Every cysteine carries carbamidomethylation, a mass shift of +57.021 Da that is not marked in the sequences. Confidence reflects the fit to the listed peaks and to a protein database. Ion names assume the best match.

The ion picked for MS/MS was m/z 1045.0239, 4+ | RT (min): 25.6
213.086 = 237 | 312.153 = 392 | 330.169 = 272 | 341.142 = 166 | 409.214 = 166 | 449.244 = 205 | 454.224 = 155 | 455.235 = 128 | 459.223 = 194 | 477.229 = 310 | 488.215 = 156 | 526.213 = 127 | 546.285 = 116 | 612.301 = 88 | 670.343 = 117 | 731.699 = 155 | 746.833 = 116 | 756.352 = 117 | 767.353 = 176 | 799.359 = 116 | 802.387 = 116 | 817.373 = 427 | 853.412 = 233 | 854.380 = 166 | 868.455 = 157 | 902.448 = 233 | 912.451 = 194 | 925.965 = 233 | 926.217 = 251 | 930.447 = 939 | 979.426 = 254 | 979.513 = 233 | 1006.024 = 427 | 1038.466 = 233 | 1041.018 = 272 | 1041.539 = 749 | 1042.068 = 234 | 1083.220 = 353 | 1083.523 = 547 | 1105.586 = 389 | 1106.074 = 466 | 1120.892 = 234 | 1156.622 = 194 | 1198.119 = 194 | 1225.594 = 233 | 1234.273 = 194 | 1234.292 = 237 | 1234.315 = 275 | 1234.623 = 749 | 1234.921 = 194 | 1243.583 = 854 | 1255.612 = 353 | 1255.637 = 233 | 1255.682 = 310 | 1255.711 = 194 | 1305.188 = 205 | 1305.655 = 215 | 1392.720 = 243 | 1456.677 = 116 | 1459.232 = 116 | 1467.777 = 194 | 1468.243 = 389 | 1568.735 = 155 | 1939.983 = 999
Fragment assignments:
ion	m/z
y3 +YAR	409.214
y4 +H	546.285
y6 +QQ	802.387
y9 +QLL	1156.622
y10 +V	1255.682
y14++	868.455
y16 +GF	1939.983
y17++ +A	1006.024
y18++ +A	1041.539
y19++ +Q	1105.586
y21++ +NA	1198.119
y22++ +D	1255.637
y23++ +V	1305.188
y29+++	1083.220
y30+++ +L	1120.892
y34+++	1234.292
b3 +ESI	330.169
b4 +F	477.229
b8	817.373
b9 +L	930.447
b12 +PSE	1243.583
b15 +PDI	1568.735
y26-NH3++	1459.232
b3-H2O	312.153
b4-H2O	459.223
b8-H2O	799.359
b9-H2O	912.451
b12-H2O	1225.594
internal PD	213.086
internal PGGE	341.142
internal PSEPD	526.213
y34+++ isotope	1234.623
Interpretation: ESIFPGGELPSEPDIVDNAQAAGFTIEHVQLLQQHYAR
Certainty: 0.90
Calculated monoisotopic mass: 4176.0552 Da | Mass error: +2.7 ppm | Explained intensity: 60% | Measured neutral mass: 4176.066 Da

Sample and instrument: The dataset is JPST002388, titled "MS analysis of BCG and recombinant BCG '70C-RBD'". The sample: organism: Mycobacterium bovis BCG; medium: Sauton medium; extract: SDS-PAGE gel band, in-gel trypsin digest. Protease used: trypsin. Tandem mass spectra were obtained on TripleTOF 5600.